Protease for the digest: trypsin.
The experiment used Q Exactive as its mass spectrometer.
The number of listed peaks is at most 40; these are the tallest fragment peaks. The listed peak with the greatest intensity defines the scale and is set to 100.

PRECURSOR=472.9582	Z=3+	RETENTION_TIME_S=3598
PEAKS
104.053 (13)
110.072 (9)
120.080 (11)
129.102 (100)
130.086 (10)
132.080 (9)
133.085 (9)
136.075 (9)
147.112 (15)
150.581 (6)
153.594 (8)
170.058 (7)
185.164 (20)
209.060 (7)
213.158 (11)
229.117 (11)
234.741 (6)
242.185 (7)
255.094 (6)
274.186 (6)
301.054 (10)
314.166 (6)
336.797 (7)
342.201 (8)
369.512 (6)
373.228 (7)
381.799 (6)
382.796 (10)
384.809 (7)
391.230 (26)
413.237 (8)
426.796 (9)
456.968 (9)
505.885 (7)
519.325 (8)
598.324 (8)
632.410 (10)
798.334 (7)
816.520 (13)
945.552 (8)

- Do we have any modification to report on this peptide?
  Nope.

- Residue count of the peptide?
  Its length is 12 residues.

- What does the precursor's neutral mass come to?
  That works out to 1415.853 Da: (m/z − 1.00728) × 3.

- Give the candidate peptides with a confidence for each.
  1) MKLVEAIIKPFK: 99%

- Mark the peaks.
  104.053 = immonium M, 120.080 = immonium F, 129.102 = y1-H2O, 130.086 = y1-NH3, 147.112 = y1, 342.201 = int(LVE), 373.228 = b3, 391.230 = y3, 413.237 = int(LVEA), 519.325 = y4, 632.410 = y5, 816.520 = y7

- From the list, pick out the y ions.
  y1, y3, y4, y5 and y7.

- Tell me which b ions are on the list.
  b3.

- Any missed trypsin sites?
  Missed after K2; count 1.